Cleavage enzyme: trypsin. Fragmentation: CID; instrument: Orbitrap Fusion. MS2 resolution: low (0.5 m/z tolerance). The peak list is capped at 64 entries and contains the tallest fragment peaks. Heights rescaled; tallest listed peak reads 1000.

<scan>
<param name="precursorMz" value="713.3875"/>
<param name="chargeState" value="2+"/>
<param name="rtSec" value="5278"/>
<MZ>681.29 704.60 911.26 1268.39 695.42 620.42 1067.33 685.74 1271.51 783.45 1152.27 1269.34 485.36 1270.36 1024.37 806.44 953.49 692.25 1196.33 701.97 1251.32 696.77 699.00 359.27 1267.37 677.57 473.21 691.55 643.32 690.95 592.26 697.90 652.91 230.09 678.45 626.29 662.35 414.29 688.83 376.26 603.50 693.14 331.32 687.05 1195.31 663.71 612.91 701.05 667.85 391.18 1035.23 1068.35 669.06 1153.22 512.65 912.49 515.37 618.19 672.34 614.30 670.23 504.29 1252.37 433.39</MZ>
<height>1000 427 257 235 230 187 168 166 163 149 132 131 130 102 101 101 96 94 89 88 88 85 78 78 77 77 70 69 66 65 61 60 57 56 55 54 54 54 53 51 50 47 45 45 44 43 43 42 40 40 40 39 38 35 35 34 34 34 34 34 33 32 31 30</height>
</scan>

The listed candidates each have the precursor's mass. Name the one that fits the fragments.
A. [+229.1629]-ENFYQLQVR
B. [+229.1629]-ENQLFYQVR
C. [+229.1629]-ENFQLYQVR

[+229.1629]-ENFYQLQVR (A). Matches among the b and y ions: 13 for A, 7 for B and 10 for C.

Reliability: almost certain
Annotated peaks: {"a1": 331.32, "b1": 359.27, "b2": 473.21, "y4": 515.37, "a3": 592.26, "b3": 620.42, "y5-17": 626.29, "y5": 643.32, "prec-18(2+)": 704.60, "b4": 783.45, "y6": 806.44, "b5": 911.26, "y7": 953.49, "b6": 1024.37, "y8": 1067.33, "y8 iso1": 1068.35, "b7": 1152.27, "b7 iso1": 1153.22, "b8": 1251.32, "b8 iso1": 1252.37}